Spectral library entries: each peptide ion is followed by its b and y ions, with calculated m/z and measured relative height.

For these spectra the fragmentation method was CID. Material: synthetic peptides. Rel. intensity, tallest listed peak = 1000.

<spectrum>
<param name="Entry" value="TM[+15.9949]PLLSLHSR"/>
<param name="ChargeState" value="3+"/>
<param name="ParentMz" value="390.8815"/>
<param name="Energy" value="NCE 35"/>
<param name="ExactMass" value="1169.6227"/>
<mz_values>249.090 356.709 399.210 461.777 599.326 712.410</mz_values>
<intensity_values>100 20 10 1000 10 20</intensity_values>
<ion>"b2" "y6++" "y3" "y8++" "y5" "y6"</ion>
</spectrum>

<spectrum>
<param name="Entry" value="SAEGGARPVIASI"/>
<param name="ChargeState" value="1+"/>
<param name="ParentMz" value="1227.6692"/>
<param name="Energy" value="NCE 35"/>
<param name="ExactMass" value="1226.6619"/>
<mz_values>473.199 599.376 629.300 755.477 825.421 826.515 883.536 938.505 940.557 1009.543 1069.600 1096.575 1140.637</mz_values>
<intensity_values>10 50 130 20 20 30 30 30 1000 70 30 130 30</intensity_values>
<ion>"b6" "y6" "b7" "y7" "b9" "y8" "y9" "b10" "y10" "b11" "y11" "b12" "y12"</ion>
</spectrum>

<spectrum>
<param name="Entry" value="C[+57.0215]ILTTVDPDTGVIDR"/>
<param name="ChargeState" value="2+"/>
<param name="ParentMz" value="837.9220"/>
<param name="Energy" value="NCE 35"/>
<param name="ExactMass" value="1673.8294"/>
<mz_values>274.122 290.146 387.206 388.201 403.230 488.254 502.298 559.320 589.301 644.823 660.367 688.370 701.365 775.394 803.397 872.447 987.474 1015.477 1086.543 1116.524 1187.590 1272.614 1288.638 1385.698 1401.722 1500.725</mz_values>
<intensity_values>80 20 110 20 60 70 10 50 40 10 110 110 50 30 270 750 1000 20 380 20 310 50 290 20 150 20</intensity_values>
<ion>"b2" "y2" "b3" "y7++" "y3" "b4" "y4" "y5" "b5" "y12++" "y6" "b6" "y13++" "y7" "b7" "y8" "y9" "b9" "y10" "b10" "y11" "b12" "y12" "b13" "y13" "b14"</ion>
</spectrum>

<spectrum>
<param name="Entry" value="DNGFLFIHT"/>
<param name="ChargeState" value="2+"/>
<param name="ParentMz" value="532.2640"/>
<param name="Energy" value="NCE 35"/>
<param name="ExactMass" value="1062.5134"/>
<mz_values>230.077 257.124 287.099 370.208 389.218 434.167 472.735 474.751 517.277 547.251 630.361 694.320 777.429 807.404 834.451 944.462</mz_values>
<intensity_values>160 200 120 220 250 310 150 50 1000 220 930 110 150 120 440 60</intensity_values>
<ion>"b2" "y2" "b3" "y3" "y6++" "b4" "b8++" "y8++" "y4" "b5" "y5" "b6" "y6" "b7" "y7" "b8"</ion>
</spectrum>

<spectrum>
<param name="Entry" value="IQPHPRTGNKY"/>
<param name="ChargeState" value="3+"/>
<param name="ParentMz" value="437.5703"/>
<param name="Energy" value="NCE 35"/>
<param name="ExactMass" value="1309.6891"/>
<mz_values>242.150 418.225 535.281 565.315 835.442</mz_values>
<intensity_values>120 10 1000 10 20</intensity_values>
<ion>"b2" "y7++" "y9++" "b10++" "y7"</ion>
</spectrum>